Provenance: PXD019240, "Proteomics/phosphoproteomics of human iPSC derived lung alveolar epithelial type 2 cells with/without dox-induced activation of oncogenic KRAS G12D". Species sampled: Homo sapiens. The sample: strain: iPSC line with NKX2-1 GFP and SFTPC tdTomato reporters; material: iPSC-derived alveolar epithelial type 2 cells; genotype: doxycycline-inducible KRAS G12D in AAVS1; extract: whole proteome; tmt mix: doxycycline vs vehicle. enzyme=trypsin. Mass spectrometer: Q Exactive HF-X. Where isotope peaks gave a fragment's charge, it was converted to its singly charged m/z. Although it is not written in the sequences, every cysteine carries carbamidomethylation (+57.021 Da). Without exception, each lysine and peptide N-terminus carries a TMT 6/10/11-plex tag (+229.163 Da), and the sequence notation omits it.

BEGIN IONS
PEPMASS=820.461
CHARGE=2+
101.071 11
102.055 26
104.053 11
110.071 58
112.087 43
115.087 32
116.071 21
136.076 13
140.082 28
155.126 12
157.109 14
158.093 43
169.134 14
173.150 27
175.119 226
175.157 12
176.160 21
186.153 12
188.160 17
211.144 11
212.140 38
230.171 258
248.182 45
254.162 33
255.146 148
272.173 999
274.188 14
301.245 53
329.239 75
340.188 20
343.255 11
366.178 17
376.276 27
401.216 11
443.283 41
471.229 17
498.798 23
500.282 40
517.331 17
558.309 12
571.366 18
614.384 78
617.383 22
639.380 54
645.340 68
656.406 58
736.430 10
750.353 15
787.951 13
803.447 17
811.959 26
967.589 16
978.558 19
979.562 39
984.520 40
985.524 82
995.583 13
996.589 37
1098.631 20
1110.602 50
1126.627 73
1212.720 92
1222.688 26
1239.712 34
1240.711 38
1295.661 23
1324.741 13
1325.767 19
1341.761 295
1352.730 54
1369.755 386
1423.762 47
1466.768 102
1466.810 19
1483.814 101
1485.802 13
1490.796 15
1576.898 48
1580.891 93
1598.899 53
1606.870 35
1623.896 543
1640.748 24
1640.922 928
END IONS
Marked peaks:
175.119  y1
272.173  y2
401.216  y3
645.340  y5
984.520  y8
329.239  b1
443.283  b2
656.406  b4
995.583  b7
1126.627  b8
1239.712  b9
157.109  y1-H2O
158.093  y1-NH3
254.162  y2-H2O
255.146  y2-NH3
639.380  b4-NH3
736.430  b5-NH3
978.558  b7-NH3
1222.688  b9-NH3
301.245  a1
967.589  a7
1098.631  a8
340.188  internal PLE
471.229  internal PLEM
102.055  immonium E
104.053  immonium M
112.087  immonium R-NH3
230.171  intact tag
1240.711  b9 iso1
Likeliest peptide: VNGRPLEMIEPR
Est. probability: 99%
Runners-up: n/a
Mods: only the fixed ones
Formula: C68[13C]4H123N20[15N]O20S
Explained intensity: 39%
Bonds covered: 8 of 11
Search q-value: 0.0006
Protein match: Small ribosomal subunit protein uS9 (RPS16, P62249)
Position in protein: 34-45
Protein's organism: Homo sapiens
Observed mass: 1638.907 Da
Residues the ladder does not order: G3-R4, P5-E7